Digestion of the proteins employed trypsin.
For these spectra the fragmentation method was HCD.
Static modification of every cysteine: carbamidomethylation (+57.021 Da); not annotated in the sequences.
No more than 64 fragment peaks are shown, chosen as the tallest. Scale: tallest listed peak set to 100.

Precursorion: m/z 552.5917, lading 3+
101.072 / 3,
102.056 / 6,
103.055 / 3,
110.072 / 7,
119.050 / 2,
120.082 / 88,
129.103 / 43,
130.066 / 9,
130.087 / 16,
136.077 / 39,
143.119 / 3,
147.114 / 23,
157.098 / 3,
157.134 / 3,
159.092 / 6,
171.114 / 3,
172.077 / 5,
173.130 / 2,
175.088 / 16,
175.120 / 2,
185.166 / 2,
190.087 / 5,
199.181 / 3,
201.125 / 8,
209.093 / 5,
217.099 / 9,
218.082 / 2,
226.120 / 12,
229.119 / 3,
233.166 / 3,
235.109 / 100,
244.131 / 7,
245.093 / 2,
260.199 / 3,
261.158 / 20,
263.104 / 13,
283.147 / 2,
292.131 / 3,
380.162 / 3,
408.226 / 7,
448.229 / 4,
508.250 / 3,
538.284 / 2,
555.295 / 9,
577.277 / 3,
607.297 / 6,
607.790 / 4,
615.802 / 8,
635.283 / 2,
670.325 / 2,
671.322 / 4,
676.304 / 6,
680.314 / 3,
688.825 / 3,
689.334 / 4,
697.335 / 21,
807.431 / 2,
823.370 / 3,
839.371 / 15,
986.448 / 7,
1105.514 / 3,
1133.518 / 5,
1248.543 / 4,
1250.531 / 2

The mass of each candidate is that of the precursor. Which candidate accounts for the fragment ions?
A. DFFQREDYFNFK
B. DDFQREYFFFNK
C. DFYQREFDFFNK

Candidate C. Compare the matched b and y ions: 7 for A, 5 for B and 11 for C.

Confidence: 0.99
Peak annotations: [(101.072, "Imm-Q"), (102.056, "Imm-E"), (120.082, "Imm-F"), (129.103, "y1-H2O"), (130.087, "y1-NH3"), (136.077, "Imm-Y"), (147.114, "y1"), (235.109, "a2"), (244.131, "y2-NH3"), (245.093, "b2-H2O"), (261.158, "y2"), (263.104, "b2"), (292.131, "YQ internal"), (408.226, "y3"), (555.295, "y4"), (577.277, "YQRE internal"), (615.802, "y9²⁺"), (670.325, "y5"), (688.825, "y10-NH3²⁺"), (697.335, "y10²⁺"), (839.371, "b6"), (986.448, "b7"), (1248.543, "b9")]